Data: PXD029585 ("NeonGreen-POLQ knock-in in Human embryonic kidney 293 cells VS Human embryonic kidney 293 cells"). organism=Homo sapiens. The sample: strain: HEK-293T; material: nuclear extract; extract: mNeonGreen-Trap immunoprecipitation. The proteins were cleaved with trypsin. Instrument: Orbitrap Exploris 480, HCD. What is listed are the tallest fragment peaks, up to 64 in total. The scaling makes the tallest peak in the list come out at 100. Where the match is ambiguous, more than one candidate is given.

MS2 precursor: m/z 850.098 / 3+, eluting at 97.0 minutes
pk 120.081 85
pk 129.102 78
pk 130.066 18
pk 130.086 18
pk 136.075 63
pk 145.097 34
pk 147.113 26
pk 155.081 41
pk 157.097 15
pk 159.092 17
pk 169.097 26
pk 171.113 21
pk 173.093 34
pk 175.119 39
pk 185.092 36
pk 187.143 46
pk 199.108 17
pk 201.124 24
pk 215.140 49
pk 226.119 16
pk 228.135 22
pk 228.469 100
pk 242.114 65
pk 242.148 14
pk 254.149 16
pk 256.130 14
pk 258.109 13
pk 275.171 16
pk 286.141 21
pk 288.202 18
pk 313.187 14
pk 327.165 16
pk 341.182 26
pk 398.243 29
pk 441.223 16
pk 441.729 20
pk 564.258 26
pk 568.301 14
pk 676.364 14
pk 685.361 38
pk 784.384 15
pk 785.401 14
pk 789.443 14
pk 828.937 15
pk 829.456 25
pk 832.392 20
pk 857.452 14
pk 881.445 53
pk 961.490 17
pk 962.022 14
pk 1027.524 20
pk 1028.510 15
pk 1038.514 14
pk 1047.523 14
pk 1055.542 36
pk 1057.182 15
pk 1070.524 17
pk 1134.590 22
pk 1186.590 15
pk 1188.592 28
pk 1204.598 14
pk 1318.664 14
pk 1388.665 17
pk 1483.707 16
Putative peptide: TASDSNLDRLLSDLEELNSSIQK
Match confidence: very likely
Other candidates: none
Mods: none; Molecular formula: C105H178N30O43; Calculated mass: 2547.2664 Da; Share of listed intensity explained: 26%; Bond coverage: 8 of 22; Taxon: Homo sapiens; Precursor neutral mass: 2547.272 Da; Residues the ladder does not order: T1-A2, S3-L11, S12-D13, N18-I21
Interpreted peaks: 129.10 y1-H2O, 130.09 y1-NH3, 145.10 a2, 147.11 y1, 155.08 b2-H2O, 173.09 b2, 242.11 b3-H2O, 275.17 y2, 676.36 y6, 789.44 y7, 1028.51 b19-H2O++, 1047.52 y9, 1186.59 b11, 1188.59 y21++, 1388.67 b13